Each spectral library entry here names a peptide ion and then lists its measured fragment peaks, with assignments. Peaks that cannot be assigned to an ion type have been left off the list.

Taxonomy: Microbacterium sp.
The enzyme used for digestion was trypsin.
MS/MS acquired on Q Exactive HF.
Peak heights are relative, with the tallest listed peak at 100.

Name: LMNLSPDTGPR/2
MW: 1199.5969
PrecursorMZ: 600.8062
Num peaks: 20
86.097 100 immonium L/I
87.056 14 immonium N
104.053 11 immonium M
173.128 12 LS-CO internal
175.119 19 y1
200.140 17 NL-CO internal
201.124 6 LS internal
217.137 60 a2
228.134 16 NL internal
245.133 29 b2
246.091 7 MN internal
272.172 15 y2
315.166 4 NLS internal
359.174 37 b3
430.240 37 y4
642.319 57 y6
729.354 54 y7
842.433 22 y8
939.460 5 y9-NH3
956.480 58 y9
Confidence in the match: very high, 99%

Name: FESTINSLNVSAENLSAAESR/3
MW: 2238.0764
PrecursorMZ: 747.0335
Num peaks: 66
158.092 3 y1-NH3
159.077 11 SA internal
173.092 3 AE-CO internal
173.129 4 SL-CO internal
175.119 11 y1
183.113 3 SL-H2O internal
186.124 8 NV-CO internal
200.140 6 IN-CO internal
201.087 7 AE internal
201.122 5 SL internal
202.082 4 NS internal
214.119 7 NV internal
215.139 3 TI internal
226.083 5 EN-H2O internal
228.135 12 IN internal
244.093 7 EN internal
245.124 4 y2-NH3
249.123 32 a2
262.151 32 y2
277.118 31 b2
288.118 6 SAE internal
297.156 5 INS-H2O internal
315.129 4 AEN internal
315.166 9 INS internal
346.140 4 b3-H2O
364.150 5 b3
387.188 4 VSAE internal
391.197 9 y3
402.162 5 SAEN internal
429.208 3 NSLN internal
447.187 10 b4-H2O
462.231 24 y4
465.197 4 b4
516.245 3 y5-NH3
533.269 36 y5
550.286 4 a5
560.269 5 b5-H2O
578.281 5 b5
602.288 3 y6-H2O
603.279 3 y6-NH3
620.301 100 y6
692.326 4 b6
733.385 24 y7
761.348 7 b7-H2O
779.353 5 b7
830.409 6 y8-NH3
847.428 32 y8
874.428 3 b8-H2O
875.417 3 b8-NH3
892.441 3 b8
958.456 4 y9-H2O
959.448 9 y9-NH3
976.470 24 y9
989.463 5 b9-NH3
1006.480 5 b9
1030.484 6 y10-NH3
1047.508 19 y10
1088.536 3 b10-NH3
1105.560 5 b10
1116.532 4 y11-H2O
1117.519 13 y11-NH3
1134.540 42 y11
1216.583 3 y12-NH3
1233.607 6 y12
1330.627 3 y13-NH3
1347.656 7 y13
Confidence in the match: very high, 99%